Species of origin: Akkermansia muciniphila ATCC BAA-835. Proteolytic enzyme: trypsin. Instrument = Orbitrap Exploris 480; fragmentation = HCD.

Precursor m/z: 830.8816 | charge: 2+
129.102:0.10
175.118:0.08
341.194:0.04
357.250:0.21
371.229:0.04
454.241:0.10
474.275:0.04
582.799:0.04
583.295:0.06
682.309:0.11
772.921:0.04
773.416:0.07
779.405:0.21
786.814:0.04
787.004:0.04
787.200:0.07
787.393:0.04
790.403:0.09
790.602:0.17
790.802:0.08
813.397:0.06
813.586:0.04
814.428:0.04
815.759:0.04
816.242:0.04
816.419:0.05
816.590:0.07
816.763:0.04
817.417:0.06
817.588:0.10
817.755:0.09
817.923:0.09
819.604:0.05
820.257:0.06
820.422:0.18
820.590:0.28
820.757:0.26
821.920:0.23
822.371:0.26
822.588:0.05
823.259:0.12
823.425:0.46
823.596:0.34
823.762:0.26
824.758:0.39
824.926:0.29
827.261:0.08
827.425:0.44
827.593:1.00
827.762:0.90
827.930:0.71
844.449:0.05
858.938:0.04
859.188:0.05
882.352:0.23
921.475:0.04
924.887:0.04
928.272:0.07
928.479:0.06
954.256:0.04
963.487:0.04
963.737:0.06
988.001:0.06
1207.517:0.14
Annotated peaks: y1 = 175.118 | b4 = 454.241 | y13²⁺ = 682.309 | b7 = 779.405 | p-NH3²⁺ = 822.371 | y9 = 882.352 | y12 = 1207.517
Proposed sequence: APERPIDCGNSGTGMR - 0.90
Calculated mass: 1659.7457 Da
Precursor error: +1.8 ppm
Protein match: 3-phosphoshikimate 1-carboxyvinyltransferase (aroA, B2UN97)
Protein's organism: Akkermansia muciniphila
Observed mass: 1659.749 Da